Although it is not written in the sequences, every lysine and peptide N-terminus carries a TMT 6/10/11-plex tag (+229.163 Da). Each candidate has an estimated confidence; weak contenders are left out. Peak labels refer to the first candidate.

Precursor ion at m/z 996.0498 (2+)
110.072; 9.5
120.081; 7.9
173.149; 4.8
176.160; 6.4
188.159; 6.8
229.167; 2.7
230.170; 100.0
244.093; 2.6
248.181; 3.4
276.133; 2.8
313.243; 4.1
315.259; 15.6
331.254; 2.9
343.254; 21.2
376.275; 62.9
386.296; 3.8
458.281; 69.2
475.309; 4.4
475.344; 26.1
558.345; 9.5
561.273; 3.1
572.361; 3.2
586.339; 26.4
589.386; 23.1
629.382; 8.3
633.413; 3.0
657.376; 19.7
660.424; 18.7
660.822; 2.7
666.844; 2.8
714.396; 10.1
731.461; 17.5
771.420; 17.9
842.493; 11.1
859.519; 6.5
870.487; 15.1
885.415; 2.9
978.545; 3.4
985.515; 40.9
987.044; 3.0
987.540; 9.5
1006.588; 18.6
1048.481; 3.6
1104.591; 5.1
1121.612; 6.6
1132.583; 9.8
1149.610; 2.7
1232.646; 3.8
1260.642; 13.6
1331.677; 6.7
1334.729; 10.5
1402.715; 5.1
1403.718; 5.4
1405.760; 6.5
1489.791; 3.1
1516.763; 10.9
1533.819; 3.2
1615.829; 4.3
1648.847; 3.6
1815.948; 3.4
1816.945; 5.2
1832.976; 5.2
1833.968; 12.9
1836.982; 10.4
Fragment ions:
y1	376.275
y2	475.344
y3	589.386
y4	660.424
y5	731.461
y6	859.519
y7	1006.588
y8	1121.612
y11	1334.729
y12	1405.760
y13	1533.819
y14	1648.847
b1	343.254
b2	458.281
b3	586.339
b4	657.376
b5	714.396
b6	771.420
b7	870.487
b8	985.515
b9	1132.583
b10	1260.642
b11	1331.677
b12	1402.715
b13	1516.763
b14	1615.829
y3-NH3	572.361
y6-NH3	842.493
y8-NH3	1104.591
a1	315.259
a3	558.345
a4	629.382
a10	1232.646
precursor-H2O++	987.044
precursor-NH3++	987.540
internal-DQ	244.093
internal-FQ	276.133
immonium F	120.081
whole tag	230.170
b12 M+1	1403.718
Peptide call: LDQAGGVDFQAANVK (confident)
Modified residues: only the fixed ones; Precursor mass error: -2.0 ppm; Matched intensity: 85%; Cleavages seen: 14 of 14; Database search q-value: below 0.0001; From protein: Titin (TTN, A0A5F5PKC5); Measured neutral mass: 1990.085 Da

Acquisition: The sample is from Equus caballus. Snap-frozen gluteal muscle in RIPA buffer; FASP trypsin digest; C18 desalting; TMT10 labelling, pooled; OFFGEL fractionation into 12 fractions; EASY-nLC 1200 C18 nano-LC; Q Exactive HF-X, top 20 HCD. Sample details: strain: Warmblood; material: gluteus medius muscle; mixed groups: myofibrillar myopathy and control horses in one TMT10 set; extract: RIPA buffer protein extract, tryptic peptides. Protease for the digest: trypsin.